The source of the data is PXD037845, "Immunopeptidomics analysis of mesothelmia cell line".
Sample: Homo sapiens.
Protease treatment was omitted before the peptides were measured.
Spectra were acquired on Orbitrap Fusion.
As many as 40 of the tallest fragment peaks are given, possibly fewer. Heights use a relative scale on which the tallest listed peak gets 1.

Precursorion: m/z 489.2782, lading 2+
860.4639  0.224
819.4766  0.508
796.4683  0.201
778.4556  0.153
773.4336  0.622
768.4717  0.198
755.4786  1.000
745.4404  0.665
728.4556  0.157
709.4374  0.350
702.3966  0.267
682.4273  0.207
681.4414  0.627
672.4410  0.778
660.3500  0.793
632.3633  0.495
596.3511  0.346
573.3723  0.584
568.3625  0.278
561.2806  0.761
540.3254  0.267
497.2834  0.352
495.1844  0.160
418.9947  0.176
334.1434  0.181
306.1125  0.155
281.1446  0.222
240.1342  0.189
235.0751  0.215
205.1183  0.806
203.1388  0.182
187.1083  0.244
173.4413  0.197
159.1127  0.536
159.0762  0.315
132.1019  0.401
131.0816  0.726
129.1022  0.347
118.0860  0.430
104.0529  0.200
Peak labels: 118.0860: y1 +V, 205.1183: y2 +S, 573.3723: y5 +RVI, 672.4410: y6 +V, 819.4766: y7 +M(+15.99), 159.0762: b2 +SA, 306.1125: b3 +M(+15.99), 561.2806: b5 +VR, 281.1446: b5²⁺, 660.3500: b6 +V, 773.4336: b7 +I, 860.4639: b8 +S, 187.1083: y2-H2O, 755.4786: y7-CH4SO, 497.2834: b5-CH4SO, 596.3511: b6-CH4SO, 709.4374: b7-CH4SO, 796.4683: b8-CH4SO, 131.0816: a2, 745.4404: a7, 104.0529: Imm-M
Candidate: SAM(+15.99)VRVISV
ID confidence: 0.99
Monoisotopic mass: 976.5376 Da; Precursor error: +4.4 ppm; Matched intensity: 66%; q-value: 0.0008; Organism: Homo sapiens